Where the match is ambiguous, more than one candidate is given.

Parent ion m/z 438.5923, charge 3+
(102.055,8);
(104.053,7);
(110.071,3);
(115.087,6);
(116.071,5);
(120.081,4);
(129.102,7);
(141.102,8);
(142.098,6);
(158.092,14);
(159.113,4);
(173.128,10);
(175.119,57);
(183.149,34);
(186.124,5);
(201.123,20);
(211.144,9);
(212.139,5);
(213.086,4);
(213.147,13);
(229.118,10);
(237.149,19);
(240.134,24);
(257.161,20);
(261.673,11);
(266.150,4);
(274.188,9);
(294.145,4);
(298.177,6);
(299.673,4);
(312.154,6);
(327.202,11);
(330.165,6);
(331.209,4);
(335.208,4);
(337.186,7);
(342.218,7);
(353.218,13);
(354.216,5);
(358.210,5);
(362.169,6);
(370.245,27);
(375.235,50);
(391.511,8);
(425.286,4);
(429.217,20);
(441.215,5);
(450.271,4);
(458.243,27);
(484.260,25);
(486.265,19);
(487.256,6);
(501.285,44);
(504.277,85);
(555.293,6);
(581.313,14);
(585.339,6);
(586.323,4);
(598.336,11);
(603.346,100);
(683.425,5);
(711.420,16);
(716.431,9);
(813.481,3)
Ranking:
- AK(+57.02)LMPIVETVR (40%)
- (+57.02)-AKLMPIVETVR (35%)
- something unlisted (25%)
Localization is not certain.
Peak annotations for the leading candidate: immonium E at 102.055 | immonium M at 104.053 | b2-H2O++ at 120.081 | y1-NH3 at 158.092 | TV-CO internal at 173.128 | y1 at 175.119 | PI-CO internal at 183.149 | TV internal at 201.123 | PI internal at 211.144 | VE internal at 229.118 | b2-NH3 at 240.134 | b2 at 257.161 | y2 at 274.188 | b5++ at 299.673 | VET-H2O internal at 312.154 | VET internal at 330.165 | b3-NH3 at 353.218 | y3-NH3 at 358.210 | b3 at 370.245 | y3 at 375.235 | b4-NH3 at 484.260 | y4-H2O at 486.265 | y4-NH3 at 487.256 | b4 at 501.285 | y4 at 504.277 | b5-NH3 at 581.313 | y5-H2O at 585.339 | y5-NH3 at 586.323 | b5 at 598.336 | y5 at 603.346 | a6 at 683.425 | b6 at 711.420 | y6 at 716.431 | y7 at 813.481

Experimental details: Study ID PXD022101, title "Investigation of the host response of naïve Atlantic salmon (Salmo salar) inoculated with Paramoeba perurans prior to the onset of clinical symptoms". The sample under study is from Salmo salar. The protease used was trypsin. Measured on Q Exactive (HCD).